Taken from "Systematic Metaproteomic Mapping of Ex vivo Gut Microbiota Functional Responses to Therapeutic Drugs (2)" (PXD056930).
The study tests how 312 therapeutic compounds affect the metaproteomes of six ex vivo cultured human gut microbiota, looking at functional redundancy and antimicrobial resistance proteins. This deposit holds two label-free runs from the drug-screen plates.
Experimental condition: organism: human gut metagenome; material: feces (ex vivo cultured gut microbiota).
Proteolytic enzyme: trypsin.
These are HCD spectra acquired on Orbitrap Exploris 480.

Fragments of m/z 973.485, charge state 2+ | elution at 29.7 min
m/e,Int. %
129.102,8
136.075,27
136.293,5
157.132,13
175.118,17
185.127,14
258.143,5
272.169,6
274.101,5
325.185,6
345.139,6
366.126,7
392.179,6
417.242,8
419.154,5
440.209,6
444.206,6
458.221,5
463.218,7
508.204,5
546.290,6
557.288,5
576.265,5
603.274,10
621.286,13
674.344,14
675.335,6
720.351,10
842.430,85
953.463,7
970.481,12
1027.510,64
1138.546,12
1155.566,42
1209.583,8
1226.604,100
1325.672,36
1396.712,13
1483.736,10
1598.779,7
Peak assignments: 136.075 imm(Y), 157.132 a2, 175.118 y1, 185.127 b2, 258.143 int SAV, 274.101 int DSA, 366.126 int YDS, 392.179 int LYD, 417.242 y3, 463.218 b4, 546.290 y4, 603.274 b6-H2O, 621.286 b6, 674.344 y6, 720.351 b7, 842.430 y8, 953.463 y9-NH3, 970.481 y9, 1027.510 y10, 1138.546 y11-NH3, 1155.566 y11, 1209.583 y12-NH3, 1226.604 y12, 1325.672 y13, 1396.712 y14, 1483.736 y15, 1598.779 y16
Candidates:
1) ALYDSAVAQGQPAGAELER	99%
Mods: none
Molecular formula: C83H132N24O30
Calculated monoisotopic mass: 1944.9541 Da
Intensity explained: 88%
Observed mass: 1944.955 Da
Order not shown by the fragments: A1-L2, P12-A13, G14-A15, L17-E18